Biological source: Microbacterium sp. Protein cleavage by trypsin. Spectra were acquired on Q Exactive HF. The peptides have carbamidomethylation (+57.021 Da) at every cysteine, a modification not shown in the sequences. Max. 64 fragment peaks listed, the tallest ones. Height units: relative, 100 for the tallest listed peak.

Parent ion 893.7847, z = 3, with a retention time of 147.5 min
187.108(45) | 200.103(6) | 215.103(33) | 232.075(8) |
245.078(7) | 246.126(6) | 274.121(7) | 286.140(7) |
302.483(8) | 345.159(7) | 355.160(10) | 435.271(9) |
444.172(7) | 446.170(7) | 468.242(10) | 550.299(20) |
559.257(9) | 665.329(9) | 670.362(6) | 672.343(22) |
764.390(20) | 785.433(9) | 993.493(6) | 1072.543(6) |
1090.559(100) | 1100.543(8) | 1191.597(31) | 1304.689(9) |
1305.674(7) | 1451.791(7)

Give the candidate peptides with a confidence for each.
DVACLLIDEAQFLTPTQVDDLFR, 99%

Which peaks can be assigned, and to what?
a2 at 187.108 | internal AQ at 200.103 | b2 at 215.103 | internal AC at 232.075 | internal DE at 245.078 | internal CL-CO at 246.126 | internal CL at 274.121 | b3 at 286.140 | internal ACL at 345.159 | y3 at 435.271 | internal DEAQ at 444.172 | b4 at 446.170 | y4 at 550.299 | b5 at 559.257 | y5 at 665.329 | b6 at 672.343 | y6 at 764.390 | b7 at 785.433 | y8 at 993.493 | y9-H2O at 1072.543 | y9 at 1090.559 | b10 at 1100.543 | y10 at 1191.597 | y11 at 1304.689

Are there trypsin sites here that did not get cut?
There are none.